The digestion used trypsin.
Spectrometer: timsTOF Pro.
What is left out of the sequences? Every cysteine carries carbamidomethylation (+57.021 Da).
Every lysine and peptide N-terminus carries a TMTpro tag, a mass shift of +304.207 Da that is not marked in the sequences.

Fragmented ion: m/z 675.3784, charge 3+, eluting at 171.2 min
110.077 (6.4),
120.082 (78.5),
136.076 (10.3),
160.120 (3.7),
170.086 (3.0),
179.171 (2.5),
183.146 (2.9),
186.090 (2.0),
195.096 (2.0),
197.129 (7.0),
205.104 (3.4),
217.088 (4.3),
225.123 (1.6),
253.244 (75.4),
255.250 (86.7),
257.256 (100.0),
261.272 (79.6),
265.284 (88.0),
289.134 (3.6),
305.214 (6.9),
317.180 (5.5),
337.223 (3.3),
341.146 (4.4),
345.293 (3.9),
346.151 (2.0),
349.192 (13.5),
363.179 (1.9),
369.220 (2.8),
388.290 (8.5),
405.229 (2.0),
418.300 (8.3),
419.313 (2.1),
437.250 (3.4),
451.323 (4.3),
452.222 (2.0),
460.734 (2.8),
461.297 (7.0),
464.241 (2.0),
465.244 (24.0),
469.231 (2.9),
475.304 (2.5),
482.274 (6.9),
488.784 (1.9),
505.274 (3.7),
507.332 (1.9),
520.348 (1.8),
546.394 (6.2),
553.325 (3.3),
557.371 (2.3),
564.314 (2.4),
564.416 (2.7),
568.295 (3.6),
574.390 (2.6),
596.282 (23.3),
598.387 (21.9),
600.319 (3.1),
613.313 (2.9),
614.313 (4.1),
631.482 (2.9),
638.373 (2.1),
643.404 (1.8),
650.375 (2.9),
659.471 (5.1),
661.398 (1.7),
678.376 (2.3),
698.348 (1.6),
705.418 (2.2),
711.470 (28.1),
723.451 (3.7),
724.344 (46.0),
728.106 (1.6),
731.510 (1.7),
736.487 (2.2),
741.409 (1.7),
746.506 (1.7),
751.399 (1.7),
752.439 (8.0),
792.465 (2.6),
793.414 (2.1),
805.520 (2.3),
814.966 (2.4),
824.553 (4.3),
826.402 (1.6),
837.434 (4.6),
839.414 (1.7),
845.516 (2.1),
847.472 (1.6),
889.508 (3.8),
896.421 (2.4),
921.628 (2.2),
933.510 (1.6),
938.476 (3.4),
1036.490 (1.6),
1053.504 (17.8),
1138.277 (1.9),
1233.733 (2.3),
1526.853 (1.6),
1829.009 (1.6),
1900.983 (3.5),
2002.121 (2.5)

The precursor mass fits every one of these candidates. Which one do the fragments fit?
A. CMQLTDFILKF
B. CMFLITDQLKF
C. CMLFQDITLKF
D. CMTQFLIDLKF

The answer is A.

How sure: firm
Matched peaks: immonium F = 120.082, whole tag = 305.214, a1 = 437.250, b1 = 465.244, a2 = 568.295, b2 = 596.282, y2 = 598.387, y3 = 711.470, b3 = 724.344, y4 = 824.553, b4 = 837.434, b5 = 938.476, b6 = 1053.504